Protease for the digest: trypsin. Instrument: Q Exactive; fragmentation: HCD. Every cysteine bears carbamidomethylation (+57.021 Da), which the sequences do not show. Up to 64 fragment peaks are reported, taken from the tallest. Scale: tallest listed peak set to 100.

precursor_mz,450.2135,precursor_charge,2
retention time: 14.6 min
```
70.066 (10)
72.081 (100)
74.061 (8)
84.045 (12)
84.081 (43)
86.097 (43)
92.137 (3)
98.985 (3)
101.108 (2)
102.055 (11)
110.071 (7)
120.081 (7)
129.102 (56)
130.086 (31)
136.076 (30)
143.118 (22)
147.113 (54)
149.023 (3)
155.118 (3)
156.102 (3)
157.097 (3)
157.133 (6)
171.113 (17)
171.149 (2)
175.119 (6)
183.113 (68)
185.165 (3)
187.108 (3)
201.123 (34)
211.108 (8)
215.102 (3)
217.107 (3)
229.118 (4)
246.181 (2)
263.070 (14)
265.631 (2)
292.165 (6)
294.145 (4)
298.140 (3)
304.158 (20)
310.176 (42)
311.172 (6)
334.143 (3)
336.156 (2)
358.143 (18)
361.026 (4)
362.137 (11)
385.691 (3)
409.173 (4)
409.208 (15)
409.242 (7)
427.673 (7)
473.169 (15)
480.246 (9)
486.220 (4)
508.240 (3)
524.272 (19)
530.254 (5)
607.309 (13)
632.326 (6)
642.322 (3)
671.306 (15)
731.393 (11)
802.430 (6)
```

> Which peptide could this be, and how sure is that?
1. EVM[+15.9949]DVYK	99%

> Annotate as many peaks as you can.
y(1) at 147.113 | y(2) at 310.176 | y(3) at 409.242 | y(4) at 524.272 | y(5) at 671.306 | y(5)^2 at 336.156 | y(6)^2 at 385.691 | b(2) at 229.118 | y(1)-H2O at 129.102 | y(1)-NH3 at 130.086 | y(2)-H2O at 292.165 | y(5)-CH4SO at 607.309 | y(5)-CH4SO^2 at 304.158 | b(2)-H2O at 211.108 | b(3)-H2O at 358.143 | b(4)-H2O at 473.169 | a(1) at 102.055 | a(2) at 201.123 | internal DV-CO at 187.108 | internal DV at 215.102 | internal M[+15.9949]D at 263.070 | internal VM[+15.9949]D at 362.137 | V immonium at 72.081 | E-H2O immonium at 84.045 | K-NH3 immonium at 84.081 | K immonium at 101.108 | Y immonium at 136.076

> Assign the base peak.
What appears at m/z 72.081 is V immonium, namely the immonium ion of valine.

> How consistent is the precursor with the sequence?
The mass error is +2.0 ppm, as the calculated m/z is 450.2126.